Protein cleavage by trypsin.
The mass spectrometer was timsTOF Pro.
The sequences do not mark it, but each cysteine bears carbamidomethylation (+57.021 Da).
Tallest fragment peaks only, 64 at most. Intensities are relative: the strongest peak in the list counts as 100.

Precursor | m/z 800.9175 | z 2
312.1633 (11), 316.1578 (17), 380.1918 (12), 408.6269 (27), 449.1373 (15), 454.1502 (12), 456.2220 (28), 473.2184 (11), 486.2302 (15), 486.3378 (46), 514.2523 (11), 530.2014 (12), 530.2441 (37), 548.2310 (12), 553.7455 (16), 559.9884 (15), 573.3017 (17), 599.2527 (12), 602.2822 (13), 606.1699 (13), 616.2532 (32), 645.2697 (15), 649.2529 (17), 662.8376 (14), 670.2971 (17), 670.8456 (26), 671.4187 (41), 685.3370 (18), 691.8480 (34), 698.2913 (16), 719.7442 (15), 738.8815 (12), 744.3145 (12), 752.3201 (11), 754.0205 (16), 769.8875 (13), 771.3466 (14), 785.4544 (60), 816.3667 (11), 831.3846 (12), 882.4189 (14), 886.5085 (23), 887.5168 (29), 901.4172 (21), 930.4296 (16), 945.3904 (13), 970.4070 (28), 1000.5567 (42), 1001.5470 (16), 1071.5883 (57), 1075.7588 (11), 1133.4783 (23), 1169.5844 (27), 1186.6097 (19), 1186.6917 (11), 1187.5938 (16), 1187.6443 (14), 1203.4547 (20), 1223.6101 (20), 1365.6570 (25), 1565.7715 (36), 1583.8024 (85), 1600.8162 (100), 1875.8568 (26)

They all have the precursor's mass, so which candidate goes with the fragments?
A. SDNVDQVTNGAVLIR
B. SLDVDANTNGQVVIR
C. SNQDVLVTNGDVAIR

B = SLDVDANTNGQVVIR.

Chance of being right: 0.99
Assignments: 1600.8162 prec | 785.4544 y7 | 1071.5883 y10 | 486.3378 y4 | 1000.5567 y9 | 671.4187 y6 | 530.2441 b5 | 691.8480 y13-H2O^2+ | 970.4070 b10-NH3 | 1169.5844 y11-NH3 | 886.5085 y8 | 1186.6097 y11 | 930.4296 b9 | 698.2913 b7-NH3 | 816.3667 b8